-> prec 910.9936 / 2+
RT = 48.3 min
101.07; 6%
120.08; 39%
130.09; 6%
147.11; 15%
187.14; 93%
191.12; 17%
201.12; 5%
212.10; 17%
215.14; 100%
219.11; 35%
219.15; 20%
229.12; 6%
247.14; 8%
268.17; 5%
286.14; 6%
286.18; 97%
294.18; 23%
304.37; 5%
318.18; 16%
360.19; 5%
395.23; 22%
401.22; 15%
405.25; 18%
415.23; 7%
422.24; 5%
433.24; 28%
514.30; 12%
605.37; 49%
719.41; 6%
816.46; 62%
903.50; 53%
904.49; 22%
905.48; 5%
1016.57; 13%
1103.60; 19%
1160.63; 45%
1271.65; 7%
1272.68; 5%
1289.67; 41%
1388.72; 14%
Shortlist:
- TIAFVEGSLSPNPITFK [50%]
- TIAFVEGSLSPNPLTFK [50%]
These differ only by I and L, which have the same mass.
Fragment assignments (first sequence): y1 at 147.11; y2 at 294.18; y3 at 395.23; y5 at 605.37; y6 at 719.41; y7 at 816.46; y8 at 903.50; y9 at 1016.57; y10 at 1103.60; y11 at 1160.63; y12 at 1289.67; y13 at 1388.72; b2 at 215.14; b3 at 286.18; b4 at 433.24; y1-NH3 at 130.09; y12-H2O at 1271.65; b3-H2O at 268.17; b5-H2O at 514.30; a2 at 187.14; a4 at 405.25; int AF-CO at 191.12; int SL at 201.12; int PN at 212.10; int AF at 219.11; int FV-CO at 219.15; int VE at 229.12; int FV at 247.14; int VEG at 286.14; int AFV at 318.18; int PNPI at 422.24; immonium F at 120.08

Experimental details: The sample comes from Prorocentrum donghaiense. The sample: material: cells (field phytoplankton); setting: coastal sea, dinoflagellate bloom area; extract: tryptic peptides, high-pH reversed-phase fraction. Protein digestion was performed with trypsin. Spectra from Q Exactive HF, fragmentation method HCD.